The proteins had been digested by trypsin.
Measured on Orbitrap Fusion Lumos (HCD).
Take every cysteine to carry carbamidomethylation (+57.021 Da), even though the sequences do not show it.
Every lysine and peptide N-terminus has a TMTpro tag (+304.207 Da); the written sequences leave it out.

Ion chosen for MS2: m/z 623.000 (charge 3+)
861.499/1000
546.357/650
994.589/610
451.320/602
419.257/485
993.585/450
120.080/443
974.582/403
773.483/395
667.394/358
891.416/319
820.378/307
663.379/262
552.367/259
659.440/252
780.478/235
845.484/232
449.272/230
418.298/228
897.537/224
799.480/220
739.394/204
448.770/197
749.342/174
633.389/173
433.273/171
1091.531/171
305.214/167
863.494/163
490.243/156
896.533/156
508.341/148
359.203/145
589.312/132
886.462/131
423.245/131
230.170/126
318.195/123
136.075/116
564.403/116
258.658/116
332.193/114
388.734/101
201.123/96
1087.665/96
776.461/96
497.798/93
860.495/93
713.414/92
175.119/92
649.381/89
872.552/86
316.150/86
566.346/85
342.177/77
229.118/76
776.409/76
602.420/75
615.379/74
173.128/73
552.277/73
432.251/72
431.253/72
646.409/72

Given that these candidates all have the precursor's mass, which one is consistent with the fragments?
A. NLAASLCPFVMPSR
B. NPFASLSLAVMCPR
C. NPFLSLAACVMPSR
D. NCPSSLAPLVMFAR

NPFLSLAACVMPSR, listed as C.

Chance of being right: 99%
Annotated peaks: y1 = 175.119, y3 = 359.203, y4 = 490.243, y5 = 589.312, y6 = 749.342, y7 = 820.378, y8 = 891.416, y10 = 1091.531, b1 = 419.257, b3 = 663.379, b4 = 776.461, b5 = 863.494, y3-NH3 = 342.177, b5-H2O = 845.484, immonium F = 120.080, tag ion = 305.214